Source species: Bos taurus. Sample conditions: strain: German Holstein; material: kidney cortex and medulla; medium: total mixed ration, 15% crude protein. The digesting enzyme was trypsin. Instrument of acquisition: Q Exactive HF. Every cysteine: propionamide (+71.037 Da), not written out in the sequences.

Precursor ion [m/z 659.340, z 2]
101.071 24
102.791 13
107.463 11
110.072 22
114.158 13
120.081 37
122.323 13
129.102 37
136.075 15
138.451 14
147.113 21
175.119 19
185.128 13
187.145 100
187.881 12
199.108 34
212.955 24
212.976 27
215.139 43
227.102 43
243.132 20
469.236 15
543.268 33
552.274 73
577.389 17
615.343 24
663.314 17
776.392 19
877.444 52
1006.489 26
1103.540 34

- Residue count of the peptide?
  The peptide is 11 residues long.

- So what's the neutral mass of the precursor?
  Take the m/z, subtract 1.00728, multiply what remains by 2, and you get 1316.665 Da.

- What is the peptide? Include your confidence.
  TLPETLEQMQK (0.99)

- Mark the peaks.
  a2: 187.145
y9++: 552.274
y7: 877.444
internal PE: 227.102
b2: 215.139
y1-H2O: 129.102
internal PE-CO: 199.108
y9: 1103.540
y9-H2O++: 543.268
y8: 1006.489
imm(Q): 101.071
y1: 147.113
internal LE: 243.132
y6: 776.392
y5: 663.314

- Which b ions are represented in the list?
  b2.

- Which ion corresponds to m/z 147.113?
  m/z: 147.113 | Ion: y1 | Description: the last residue (K), charge 1+

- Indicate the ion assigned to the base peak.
  m/z: 187.145 | Ion: a2 | Description: the first 2 residues (TL), charge 1+, minus CO